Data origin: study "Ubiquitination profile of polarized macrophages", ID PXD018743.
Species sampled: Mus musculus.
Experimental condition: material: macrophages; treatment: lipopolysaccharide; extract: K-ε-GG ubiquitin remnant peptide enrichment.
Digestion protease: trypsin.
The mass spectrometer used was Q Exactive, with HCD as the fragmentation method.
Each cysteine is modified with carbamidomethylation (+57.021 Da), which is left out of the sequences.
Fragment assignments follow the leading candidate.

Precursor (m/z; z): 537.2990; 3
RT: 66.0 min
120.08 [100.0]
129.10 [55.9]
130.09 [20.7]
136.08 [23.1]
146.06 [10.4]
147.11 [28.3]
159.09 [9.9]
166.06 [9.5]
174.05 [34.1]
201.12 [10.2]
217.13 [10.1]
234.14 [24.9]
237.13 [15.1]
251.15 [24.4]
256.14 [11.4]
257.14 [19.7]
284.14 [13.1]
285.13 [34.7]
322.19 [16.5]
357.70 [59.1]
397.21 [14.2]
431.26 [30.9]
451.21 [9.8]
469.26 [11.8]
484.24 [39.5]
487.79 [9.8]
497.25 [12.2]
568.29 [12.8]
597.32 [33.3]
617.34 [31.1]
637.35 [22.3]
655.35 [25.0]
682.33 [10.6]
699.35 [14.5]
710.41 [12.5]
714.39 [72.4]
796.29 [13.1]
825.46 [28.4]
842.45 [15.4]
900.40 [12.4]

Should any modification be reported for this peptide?
No, nothing to report.

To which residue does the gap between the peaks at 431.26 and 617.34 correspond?
Delta = 186.08; match: tryptophan (W) (residue mass 186.08).

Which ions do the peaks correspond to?
imm F at 120.08, y1-H2O at 129.10, y1-NH3 at 130.09, y1 at 147.11, imm W at 159.09, y2-NH3 at 201.12, b2 at 251.15, internal PW-CO at 256.14, internal PW at 284.14, b3 at 322.19, y7++ at 357.70, y5 at 431.26, b4 at 469.26, internal PWGGV at 497.25, y6 at 617.34, b6-H2O at 637.35, b6 at 655.35, y7 at 714.39, b8 at 825.46, y9 at 842.45

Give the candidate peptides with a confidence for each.
IHAFVSLGAPWGGVAK - 99%